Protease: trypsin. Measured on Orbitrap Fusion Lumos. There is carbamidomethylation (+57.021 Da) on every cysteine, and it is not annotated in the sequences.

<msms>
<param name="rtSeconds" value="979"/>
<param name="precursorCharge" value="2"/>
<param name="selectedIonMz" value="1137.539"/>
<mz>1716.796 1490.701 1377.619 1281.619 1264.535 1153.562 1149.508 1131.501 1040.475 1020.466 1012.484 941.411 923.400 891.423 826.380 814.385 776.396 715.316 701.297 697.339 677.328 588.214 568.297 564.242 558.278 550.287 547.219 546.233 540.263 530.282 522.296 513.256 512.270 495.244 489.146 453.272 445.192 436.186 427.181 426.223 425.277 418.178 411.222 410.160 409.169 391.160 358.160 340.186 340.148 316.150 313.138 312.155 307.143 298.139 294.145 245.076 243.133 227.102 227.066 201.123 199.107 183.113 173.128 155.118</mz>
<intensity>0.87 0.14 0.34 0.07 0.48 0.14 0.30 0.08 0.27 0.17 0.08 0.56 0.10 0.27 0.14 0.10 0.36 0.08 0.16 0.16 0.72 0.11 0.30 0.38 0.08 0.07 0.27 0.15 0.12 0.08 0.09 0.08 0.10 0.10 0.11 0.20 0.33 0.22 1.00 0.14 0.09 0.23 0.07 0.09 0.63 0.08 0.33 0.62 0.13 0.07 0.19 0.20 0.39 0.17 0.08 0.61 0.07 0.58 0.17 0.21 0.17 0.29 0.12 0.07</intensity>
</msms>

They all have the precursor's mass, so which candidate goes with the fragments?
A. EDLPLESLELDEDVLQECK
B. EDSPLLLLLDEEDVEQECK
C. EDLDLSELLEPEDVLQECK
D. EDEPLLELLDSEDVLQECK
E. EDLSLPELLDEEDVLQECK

Selected: E, EDLSLPELLDEEDVLQECK.

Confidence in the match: 99%
Peak identities: 307.143 y2, 436.186 y3, 564.242 y4, 677.328 y5, 776.396 y6, 891.423 y7, 1020.466 y8, 1149.508 y9, 1264.535 y10, 1377.619 y11, 1490.701 y12, 1716.796 y14, 245.076 b2, 358.160 b3, 445.192 b4, 558.278 b5, 418.178 y3-H2O, 546.233 y4-H2O, 547.219 y4-NH3, 1131.501 y9-H2O, 227.066 b2-H2O, 340.148 b3-H2O, 427.181 b4-H2O, 540.263 b5-H2O, 530.282 a5, 173.128 internal LS-CO, 183.113 internal LS-H2O, 199.107 internal PE-CO, 201.123 internal LS, 227.102 internal PE, 243.133 internal EL, 298.139 internal DLS-H2O, 316.150 internal DLS, 340.186 internal LPE, 453.272 internal LPEL, 489.146 internal DEED, 568.297 internal PELLD, 697.339 internal PELLDE